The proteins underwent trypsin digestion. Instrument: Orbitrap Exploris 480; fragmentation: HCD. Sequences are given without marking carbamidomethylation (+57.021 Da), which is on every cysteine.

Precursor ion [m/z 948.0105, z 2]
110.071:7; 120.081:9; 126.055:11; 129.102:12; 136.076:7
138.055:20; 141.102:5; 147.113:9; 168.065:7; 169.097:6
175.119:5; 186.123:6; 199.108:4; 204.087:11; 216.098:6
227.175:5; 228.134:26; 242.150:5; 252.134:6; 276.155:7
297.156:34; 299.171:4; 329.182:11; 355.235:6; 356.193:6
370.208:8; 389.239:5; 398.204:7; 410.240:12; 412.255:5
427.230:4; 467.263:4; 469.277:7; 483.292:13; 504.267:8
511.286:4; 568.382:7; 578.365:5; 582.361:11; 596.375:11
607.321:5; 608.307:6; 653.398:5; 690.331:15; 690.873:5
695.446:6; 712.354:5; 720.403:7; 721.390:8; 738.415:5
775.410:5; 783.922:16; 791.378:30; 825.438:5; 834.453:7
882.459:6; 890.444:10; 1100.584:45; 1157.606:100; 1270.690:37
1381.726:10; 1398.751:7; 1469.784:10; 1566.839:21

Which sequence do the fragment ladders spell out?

Neutral precursor mass: 1894.006 Da, from m/z 948.0105 at charge 2+.

y ions, from the C-terminus, starting at water plus a proton (19.018):
y1 147.113: +128.095 = K
y2 276.155: +129.042 = E
y3 389.239: +113.084 = L/I
y4 504.267: +115.028 = D
y ion 690.331: +186.064 = perhaps W, or A + D, or E + G (order unknown)
y ion 791.378: +101.047 = T
y ion 890.444: +99.066 = V
y ion 1100.584: +210.140 = perhaps L/I + P (order unknown)
y ion 1157.606: +57.022 = G
y ion 1270.690: +113.084 = L/I
y ion 1398.751: +128.061 = Q
y ion 1469.784: +71.033 = A
y ion 1566.839: +97.055 = P
Delta mass, final y ion to intact peptide (MH+): 328.17 = an unassigned stretch

b-ion series, N-terminus onward, starting at 1.007 (a proton):
b2 228.134: +227.127 = perhaps A + R, or L/I + N, or Q + V (order unknown)
b3 329.182: +101.048 = T
b ion 738.415: +409.233 = an unassigned stretch

Putting the steps together: [227.127 Da]TPAQLG[210.140 Da]VT[186.064 Da]DLEK. This is not a full sequence. Read L as L or I.

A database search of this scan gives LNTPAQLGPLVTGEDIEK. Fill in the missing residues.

LN weighs 227.127, for the gap of 227.127.
PL weighs 210.137, for the gap of 210.140.
GE weighs 186.064, for the gap of 186.064.
Calculated mass 1894.005 Da; observed 1894.006 Da.

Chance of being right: 0.99
Explained peaks: 147.113 y1, 276.155 y2, 389.239 y3, 504.267 y4, 690.331 y6, 791.378 y7, 890.444 y8, 1100.584 y10, 1157.606 y11, 1270.690 y12, 1398.751 y13, 1469.784 y14, 1566.839 y15, 783.922 y15^2, 834.453 y16^2, 228.134 b2, 329.182 b3, 738.415 b7, 129.102 y1-H2O, 1381.726 y13-NH3, 690.873 y13-H2O^2, 775.410 y15-NH3^2, 825.438 y16-H2O^2, 882.459 y17-H2O^2, 607.321 b6-H2O, 608.307 b6-NH3, 720.403 b7-H2O, 721.390 b7-NH3, 141.102 int(PA-CO), 169.097 int(PA), 199.108 int(TP), 216.098 int(NT), 242.150 int(QL), 297.156 int(PAQ), 299.171 int(QLG), 370.208 int(AQLG), 398.204 int(TPAQ), 410.240 int(PAQL), 467.263 int(PAQLG)